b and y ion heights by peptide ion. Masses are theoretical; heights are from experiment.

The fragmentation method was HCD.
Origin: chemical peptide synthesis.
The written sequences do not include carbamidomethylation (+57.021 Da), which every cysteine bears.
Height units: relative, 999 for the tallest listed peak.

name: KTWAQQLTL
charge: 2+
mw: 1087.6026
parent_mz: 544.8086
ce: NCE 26
masses: [856.468, 233.150, 479.261, 743.383, 957.515, 132.102, 372.195, 615.325, 428.737, 487.266, 416.229, 474.292, 230.150, 308.166, 346.234, 602.351, 673.388]
heights: [999, 899, 729, 579, 400, 330, 310, 210, 120, 120, 100, 90, 70, 60, 50, 40, 20]
annotation: ["b7", "y2", "b8^2", "b6", "b8", "y1", "b6^2", "b5", "b7^2", "b4", "b3", "y4", "b2", "b5^2", "y3", "y5", "y6"]

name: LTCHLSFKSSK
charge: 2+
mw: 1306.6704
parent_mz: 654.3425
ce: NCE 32
masses: [147.113, 547.277, 683.372, 597.800, 321.177, 796.456, 512.229, 933.515, 234.145, 467.261, 625.313, 1093.546, 215.139, 449.272, 596.340, 581.290, 712.345, 859.413, 987.508, 1194.594, 537.774]
heights: [999, 932, 932, 733, 666, 599, 466, 466, 400, 400, 333, 333, 266, 266, 266, 200, 200, 133, 133, 133, 67]
annotation: ["y1", "y9^2", "y6", "y10^2", "y3", "y7", "b4", "y8", "y2", "y8^2", "b5", "y9", "b2", "y4", "y5", "b10^2", "b6", "b7", "b8", "y10", "b9^2"]

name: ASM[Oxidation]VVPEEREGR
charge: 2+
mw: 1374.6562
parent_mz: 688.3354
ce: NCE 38
masses: [872.422, 436.715, 232.140, 306.112, 405.180, 486.249, 971.490, 646.327, 175.119, 361.183, 517.284, 535.783, 159.076, 1070.559, 609.301, 775.369, 652.817]
heights: [999, 595, 471, 460, 270, 236, 213, 180, 157, 112, 112, 112, 90, 67, 45, 45, 22]
annotation: ["y7", "y7^2", "y2", "b3", "b4", "y8^2", "y8", "y5", "y1", "y3", "y4", "y9^2", "b2", "y9", "y10^2", "y6", "y11^2"]

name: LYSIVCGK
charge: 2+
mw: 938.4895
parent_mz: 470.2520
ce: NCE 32
masses: [663.349, 364.165, 463.233, 826.413, 277.155, 204.134, 576.317, 147.113]
heights: [999, 639, 450, 210, 170, 130, 130, 60]
annotation: ["y6", "y3", "y4", "y7", "b2", "y2", "y5", "y1"]

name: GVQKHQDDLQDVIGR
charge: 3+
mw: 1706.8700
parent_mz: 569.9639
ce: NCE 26
masses: [559.320, 687.378, 454.715, 444.293, 575.286, 776.397, 632.799, 345.224, 511.257, 397.201, 648.321, 800.462, 232.140, 157.097, 767.386, 915.489, 712.368, 1021.506, 908.422, 682.334, 1030.516, 344.193, 285.156, 550.310, 175.119, 339.688, 400.735, 579.791, 793.395, 1158.575]
heights: [999, 639, 569, 380, 380, 370, 360, 350, 320, 260, 210, 200, 190, 180, 170, 170, 160, 140, 130, 120, 110, 90, 80, 30, 20, 20, 20, 20, 20, 20]
annotation: ["y5", "y6", "b8^2", "y4", "b10^2", "y13^2", "b11^2", "y3", "b9^2", "b7^2", "y11^2", "y7", "y2", "b2", "b14^2", "y8", "y12^2", "b9", "b8", "b12^2", "y9", "y6^2", "b3", "b5", "y1", "b6^2", "y7^2", "y10^2", "b7", "y10"]

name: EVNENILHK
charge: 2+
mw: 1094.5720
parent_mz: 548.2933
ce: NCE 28
masses: [867.468, 284.172, 434.238, 624.383, 753.425, 397.256, 229.118, 147.113, 510.340, 483.772, 949.474, 343.161, 699.331, 812.415, 966.537, 377.216, 586.247, 472.204]
heights: [999, 375, 291, 291, 250, 239, 198, 177, 135, 94, 73, 52, 42, 31, 31, 21, 21, 10]
annotation: ["y7", "y2", "y7^2", "y5", "y6", "y3", "b2", "y1", "y4", "y8^2", "b8", "b3", "b6", "b7", "y8", "y6^2", "b5", "b4"]

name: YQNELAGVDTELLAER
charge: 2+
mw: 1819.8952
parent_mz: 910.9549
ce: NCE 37
masses: [1173.611, 1102.574, 831.457, 292.129, 175.119, 946.484, 1286.695, 601.367, 1529.781, 406.172, 375.199, 1045.552, 535.215, 488.283, 1415.738, 304.162, 730.409, 648.299, 719.336]
heights: [999, 989, 809, 699, 509, 440, 420, 300, 260, 230, 190, 170, 160, 150, 120, 100, 80, 20, 20]
annotation: ["y11", "y10", "y7", "b2", "y1", "y8", "y12", "y5", "y14", "b3", "y3", "y9", "b4", "y4", "y13", "y2", "y6", "b5", "b6"]

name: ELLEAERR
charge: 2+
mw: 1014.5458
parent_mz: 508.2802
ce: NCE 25
masses: [331.220, 443.759, 175.119, 243.134, 685.340, 841.441, 387.217, 531.300, 266.154, 660.342, 773.426, 356.218, 485.261, 556.298, 330.675, 460.263]
heights: [999, 599, 380, 360, 320, 280, 230, 190, 180, 120, 120, 100, 100, 100, 40, 40]
annotation: ["y2", "y7^2", "y1", "b2", "b6", "b7", "y6^2", "y4", "y4^2", "y5", "y6", "b3", "b4", "b5", "y5^2", "y3"]

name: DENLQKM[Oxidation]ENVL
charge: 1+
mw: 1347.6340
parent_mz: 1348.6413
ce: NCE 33
masses: [359.120, 472.204, 749.386, 600.262, 245.077, 875.393, 1004.435, 728.357, 1118.478, 877.445, 1217.547, 1104.572, 990.529]
heights: [999, 739, 400, 370, 280, 220, 210, 150, 130, 100, 90, 40, 30]
annotation: ["b3", "b4", "y6", "b5", "b2", "b7", "b8", "b6", "b9", "y7", "b10", "y9", "y8"]

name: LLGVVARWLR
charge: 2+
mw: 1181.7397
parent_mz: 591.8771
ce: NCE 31
masses: [175.119, 1008.635, 227.175, 284.197, 478.793, 535.335, 895.551, 956.579, 474.282, 709.472, 383.265, 800.489, 701.421, 288.203]
heights: [999, 616, 383, 323, 232, 202, 182, 182, 161, 161, 141, 131, 50, 40]
annotation: ["y1", "b9", "b2", "b3", "y8^2", "y9^2", "b8", "y8", "y3", "b7", "b4", "y6", "y5", "y2"]

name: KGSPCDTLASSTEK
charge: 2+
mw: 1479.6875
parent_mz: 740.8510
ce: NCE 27
masses: [604.777, 1208.546, 273.156, 645.266, 1352.600, 836.436, 147.113, 648.293, 551.267, 1334.589, 622.304, 930.435, 276.155, 377.203, 464.235, 186.124, 859.398, 1017.467, 735.388, 1205.547, 951.463, 465.721, 1295.578, 1104.499, 746.314, 667.798, 509.237, 1111.494, 676.804, 530.239, 556.250, 370.208, 430.203]
heights: [999, 950, 853, 780, 743, 707, 694, 609, 560, 500, 439, 427, 414, 353, 292, 280, 268, 268, 244, 244, 207, 195, 195, 171, 158, 146, 134, 134, 110, 85, 61, 37, 37]
annotation: ["y11^2", "y11", "b3", "b6", "y13", "y8", "y1", "y12^2", "y5", "b13", "y6", "b9", "y2", "y3", "y4", "b2", "b8", "b10", "y7", "b12", "y9", "b9^2", "y12", "b11", "b7", "b13^2", "b10^2", "y10", "y13^2", "b5", "y10^2", "b4", "b8^2"]